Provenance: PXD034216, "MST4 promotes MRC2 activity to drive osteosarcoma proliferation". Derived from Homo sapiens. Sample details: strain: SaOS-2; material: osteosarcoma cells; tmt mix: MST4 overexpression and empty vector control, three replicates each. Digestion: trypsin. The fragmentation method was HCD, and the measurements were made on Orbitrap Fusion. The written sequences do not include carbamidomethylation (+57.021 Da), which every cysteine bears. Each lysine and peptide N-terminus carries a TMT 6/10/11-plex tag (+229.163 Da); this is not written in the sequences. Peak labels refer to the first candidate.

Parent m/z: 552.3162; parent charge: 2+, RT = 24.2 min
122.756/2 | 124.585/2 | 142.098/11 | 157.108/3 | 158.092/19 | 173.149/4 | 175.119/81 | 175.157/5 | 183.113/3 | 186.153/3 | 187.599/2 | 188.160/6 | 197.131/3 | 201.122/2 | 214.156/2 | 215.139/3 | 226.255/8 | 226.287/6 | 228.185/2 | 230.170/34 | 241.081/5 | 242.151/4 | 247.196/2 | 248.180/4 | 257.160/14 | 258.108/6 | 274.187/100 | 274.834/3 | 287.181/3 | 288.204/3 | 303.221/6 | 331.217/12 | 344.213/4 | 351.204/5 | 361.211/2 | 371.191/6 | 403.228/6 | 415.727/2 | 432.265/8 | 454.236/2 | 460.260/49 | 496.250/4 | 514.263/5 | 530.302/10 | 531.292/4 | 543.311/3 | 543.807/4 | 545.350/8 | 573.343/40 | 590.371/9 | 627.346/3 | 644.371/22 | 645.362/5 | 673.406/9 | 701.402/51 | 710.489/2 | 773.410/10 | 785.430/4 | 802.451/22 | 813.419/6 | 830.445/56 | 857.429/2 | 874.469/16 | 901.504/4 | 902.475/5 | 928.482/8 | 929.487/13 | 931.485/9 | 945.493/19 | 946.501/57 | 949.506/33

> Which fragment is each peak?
{"y1-18": 157.108, "y1-17": 158.092, "y1": 175.119, "int(LQ-28)": 214.156, "whole tag": 230.170, "int(LQ)": 242.151, "y2-17": 257.160, "int(QE)": 258.108, "y2": 274.187, "a1": 303.221, "b1": 331.217, "int(ELQ)": 371.191, "y3": 403.228, "a2": 432.265, "b2": 460.260, "y4-17": 514.263, "y4": 531.292, "parent-18^2": 543.311, "parent-17^2": 543.807, "a3": 545.350, "b3": 573.343, "y5-17": 627.346, "y5": 644.371, "a4": 673.406, "b4": 701.402, "y6": 773.410, "a5": 802.451, "b5-17": 813.419, "b5": 830.445}

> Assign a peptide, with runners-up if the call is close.
TELQEVR, probability 99%

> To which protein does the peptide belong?
Optic atrophy 3 protein (OPA3, Q9H6K4), residues 154 to 160.

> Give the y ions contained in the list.
y1, y2, y3, y4, y5 and y6.

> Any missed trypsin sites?
The peptide contains none.

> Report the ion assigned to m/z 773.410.
The peak at m/z 773.410 is the ion y6, which here means the last 6 residues (ELQEVR), charge 1+.